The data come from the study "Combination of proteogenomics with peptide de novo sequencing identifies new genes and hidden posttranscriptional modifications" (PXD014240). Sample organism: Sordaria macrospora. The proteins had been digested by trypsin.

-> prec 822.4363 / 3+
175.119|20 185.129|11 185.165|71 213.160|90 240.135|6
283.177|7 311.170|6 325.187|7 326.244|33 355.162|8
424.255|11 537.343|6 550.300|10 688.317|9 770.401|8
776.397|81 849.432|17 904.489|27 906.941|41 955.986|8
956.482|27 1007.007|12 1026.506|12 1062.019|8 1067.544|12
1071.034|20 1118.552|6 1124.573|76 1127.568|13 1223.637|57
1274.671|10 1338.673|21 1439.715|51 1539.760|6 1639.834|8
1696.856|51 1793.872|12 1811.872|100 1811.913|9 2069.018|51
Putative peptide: VILAGTVN(deam)GTVTDVGYKPELFDR
Estimated probability: 85%
Elemental formula: C111H177N27O36 | Intensity explained: 79% | Organism: Sordaria macrospora | Observed mass: 2464.287 Da
Fragment annotation: y1 = 175.119, int LA = 185.129, a2 = 185.165, b2 = 213.160, b3 = 326.244, b6-H2O = 537.343, y4 = 550.300, y6 = 776.397, y7 = 904.489, y17++ = 955.986, y19-NH3++ = 1026.506, y20-NH3++ = 1062.019, y8 = 1067.544, y21-NH3++ = 1118.552, y9 = 1124.573, y10 = 1223.637, y11 = 1338.673, y12 = 1439.715, y14 = 1639.834, y15 = 1696.856, y16-H2O = 1793.872, y16 = 1811.872, y19 = 2069.018